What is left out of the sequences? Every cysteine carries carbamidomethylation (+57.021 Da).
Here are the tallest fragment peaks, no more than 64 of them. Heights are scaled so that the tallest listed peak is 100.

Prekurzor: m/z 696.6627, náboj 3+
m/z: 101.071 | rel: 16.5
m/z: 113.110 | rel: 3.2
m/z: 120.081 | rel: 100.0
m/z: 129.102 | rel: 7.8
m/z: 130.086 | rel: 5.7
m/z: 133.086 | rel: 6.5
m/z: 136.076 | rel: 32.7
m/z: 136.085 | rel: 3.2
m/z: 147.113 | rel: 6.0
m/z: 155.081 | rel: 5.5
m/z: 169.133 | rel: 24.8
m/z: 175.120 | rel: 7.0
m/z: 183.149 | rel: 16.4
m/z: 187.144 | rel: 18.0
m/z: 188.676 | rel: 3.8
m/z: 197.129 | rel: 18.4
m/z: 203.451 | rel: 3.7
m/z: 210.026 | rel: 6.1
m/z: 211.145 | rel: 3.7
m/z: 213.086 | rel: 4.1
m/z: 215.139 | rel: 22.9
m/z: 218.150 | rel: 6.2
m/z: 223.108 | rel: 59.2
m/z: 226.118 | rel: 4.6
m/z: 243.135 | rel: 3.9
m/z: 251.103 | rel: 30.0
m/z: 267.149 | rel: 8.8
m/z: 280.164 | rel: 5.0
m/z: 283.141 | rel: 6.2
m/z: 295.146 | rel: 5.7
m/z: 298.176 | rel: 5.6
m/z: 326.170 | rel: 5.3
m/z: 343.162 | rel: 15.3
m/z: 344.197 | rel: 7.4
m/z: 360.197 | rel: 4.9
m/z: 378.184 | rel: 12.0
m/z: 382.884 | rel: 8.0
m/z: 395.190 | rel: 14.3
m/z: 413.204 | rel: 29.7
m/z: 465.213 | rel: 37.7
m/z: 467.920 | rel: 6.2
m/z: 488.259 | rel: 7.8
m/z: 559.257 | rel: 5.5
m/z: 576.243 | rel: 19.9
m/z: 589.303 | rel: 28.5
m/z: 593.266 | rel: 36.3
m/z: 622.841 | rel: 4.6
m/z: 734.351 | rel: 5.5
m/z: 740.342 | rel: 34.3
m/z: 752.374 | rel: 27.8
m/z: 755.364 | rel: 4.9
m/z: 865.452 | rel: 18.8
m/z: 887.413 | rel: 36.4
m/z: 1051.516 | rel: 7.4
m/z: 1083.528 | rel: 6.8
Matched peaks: y1 = 147.113, y2 = 218.150, y3 = 378.184, y4 = 465.213, y6 = 740.342, y7 = 887.413, y9 = 1083.528, b2 = 251.103, b5 = 593.266, y1-H2O = 129.102, y1-NH3 = 130.086, y5-NH3 = 576.243, a2 = 223.108, PV-CO internal = 169.133, PI-CO internal = 183.149, PV internal = 197.129, PI internal = 211.145, DP internal = 213.086, FF-CO internal = 267.149, PIS-H2O internal = 280.164, FF internal = 295.146, PIS internal = 298.176, DPI internal = 326.170, LND internal = 343.162, PVF internal = 344.197, DPIS internal = 413.204, Q immonium = 101.071, F immonium = 120.081, Y immonium = 136.076
Putative peptide: SYLNDPISDPVFFQSCAK (99%)
Modified residues: only the fixed ones
Theoretical neutral mass: 2086.9670 Da
Precursor error: -0.3 ppm
Share of listed intensity explained: 71%
Residues whose order the peaks leave open: S1-Y2, L3-D5, P6-D9, P10-V11, F13-Q14
Likely interfering peptide: TLQATFPGAFGELYTQNAR (3+), giving y1 = 175.120, b2 = 215.139, y3 = 360.197, y4 = 488.259, y5 = 589.303, y6 = 752.374, y7 = 865.452, y9 = 1051.516

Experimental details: The sample material stems from Homo sapiens. Cleavage enzyme: trypsin. The method of fragmentation was HCD.